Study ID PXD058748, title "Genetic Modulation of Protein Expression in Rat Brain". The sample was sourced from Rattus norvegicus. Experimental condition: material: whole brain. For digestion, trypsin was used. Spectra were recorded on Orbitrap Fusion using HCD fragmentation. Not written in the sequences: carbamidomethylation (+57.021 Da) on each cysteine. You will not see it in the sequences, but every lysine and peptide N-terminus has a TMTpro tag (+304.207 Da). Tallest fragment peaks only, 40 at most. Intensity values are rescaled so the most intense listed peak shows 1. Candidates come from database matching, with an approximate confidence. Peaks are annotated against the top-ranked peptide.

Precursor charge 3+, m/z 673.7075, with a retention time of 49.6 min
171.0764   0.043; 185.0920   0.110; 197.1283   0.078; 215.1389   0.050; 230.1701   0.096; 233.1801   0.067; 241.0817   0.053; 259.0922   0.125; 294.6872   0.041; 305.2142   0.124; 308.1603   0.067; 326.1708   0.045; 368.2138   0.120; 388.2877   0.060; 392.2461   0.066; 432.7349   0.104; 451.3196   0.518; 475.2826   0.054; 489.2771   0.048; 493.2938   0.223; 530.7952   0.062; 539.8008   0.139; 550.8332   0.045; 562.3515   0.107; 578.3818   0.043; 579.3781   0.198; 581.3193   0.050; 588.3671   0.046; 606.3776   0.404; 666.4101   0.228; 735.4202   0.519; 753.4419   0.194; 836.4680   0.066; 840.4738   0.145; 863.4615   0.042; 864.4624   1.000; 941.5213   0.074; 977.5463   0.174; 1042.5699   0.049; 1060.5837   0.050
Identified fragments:
  197.1283 int TI-H2O
  215.1389 int TI
  241.0817 int EE-H2O
  259.0922 int EE
  305.2142 cleaved tag
  392.2461 b(1)
  451.3196 y(1)
  475.2826 b(2)-H2O
  493.2938 b(2)
  562.3515 y(2)-NH3
  578.3818 a(3)
  579.3781 y(2)
  588.3671 b(3)-H2O
  606.3776 b(3)
  666.4101 y(3)
  735.4202 b(4)
  753.4419 y(4)
  836.4680 a(5)
  840.4738 y(5)
  864.4624 b(5)
  941.5213 y(6)
  977.5463 b(6)
  1042.5699 y(7)
  1060.5837 b(7)-H2O
Candidate: STIEEITTSSSQK
Certainty: 0.99
Also possible: -
Modifications: only the fixed ones
Chemical formula: C73[13C]14H149N17[15N]4O32
Calculated mass: 2018.1029 Da
Precursor error: -1.1 ppm
Cleavages seen: 12 of 12
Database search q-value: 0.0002
Protein match: Alpha-internexin (Ina, P23565)
Protein's organism: Rattus norvegicus
Precursor neutral mass: 2018.101 Da